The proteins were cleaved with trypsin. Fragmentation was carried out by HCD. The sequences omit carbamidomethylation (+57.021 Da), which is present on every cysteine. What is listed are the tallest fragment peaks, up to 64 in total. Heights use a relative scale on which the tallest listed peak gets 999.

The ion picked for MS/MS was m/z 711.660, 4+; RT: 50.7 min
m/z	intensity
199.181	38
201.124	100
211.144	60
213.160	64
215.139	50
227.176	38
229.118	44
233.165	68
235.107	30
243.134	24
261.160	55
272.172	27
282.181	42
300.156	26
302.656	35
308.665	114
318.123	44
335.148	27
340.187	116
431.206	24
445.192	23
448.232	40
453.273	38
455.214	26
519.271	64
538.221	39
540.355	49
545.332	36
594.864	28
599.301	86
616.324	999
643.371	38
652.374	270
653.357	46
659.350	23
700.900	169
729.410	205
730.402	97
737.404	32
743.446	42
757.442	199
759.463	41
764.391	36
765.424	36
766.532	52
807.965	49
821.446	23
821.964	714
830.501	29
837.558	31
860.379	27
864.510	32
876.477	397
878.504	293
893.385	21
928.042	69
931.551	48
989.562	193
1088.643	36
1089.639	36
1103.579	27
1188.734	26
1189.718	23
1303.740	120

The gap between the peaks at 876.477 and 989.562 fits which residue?
A difference of 113.085 is observed; it matches leucine or isoleucine (L/I), residue mass 113.084.

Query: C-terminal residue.
Arginine [R].

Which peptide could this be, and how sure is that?
KAQLVLIAHDVDPIEIVLFLPALCR 99%

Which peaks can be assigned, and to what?
199.181 is int LI-CO; 211.144 is int PI; 213.160 is int LV; 215.139 is int IE-CO; 227.176 is int LI; 233.165 is int LF-CO; 243.134 is int IE; 261.160 is int LF; 282.181 is int LPA; 300.156 is y5-NH3++; 308.665 is y5++; 318.123 is y2-NH3; 335.148 is y2; 340.187 is int PIE; 431.206 is y3-NH3; 448.232 is y3; 453.273 is int PIEI; 455.214 is int DPIE; 519.271 is y4; 540.355 is b5; 545.332 is b10++; 594.864 is b11++; 599.301 is y5-NH3; 616.324 is y5; 643.371 is b12-H2O++; 652.374 is b12++; 700.900 is b13++; 729.410 is y6; 743.446 is b20+++; 757.442 is b14++; 766.532 is b7; 821.964 is b15++; 837.558 is b8; 876.477 is y7; 878.504 is b16++; 928.042 is b17++; 989.562 is y8; 1088.643 is y9; 1089.639 is b10; 1303.740 is b12

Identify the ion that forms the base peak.
The ion at m/z 616.324 is y5, corresponding to the last 5 residues (PALCR), charge 1+.

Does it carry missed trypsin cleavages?
1 missed: after K1.

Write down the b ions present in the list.
b5, b7, b8, b10, b11, b12, b13, b14, b15, b16, b17 and b20.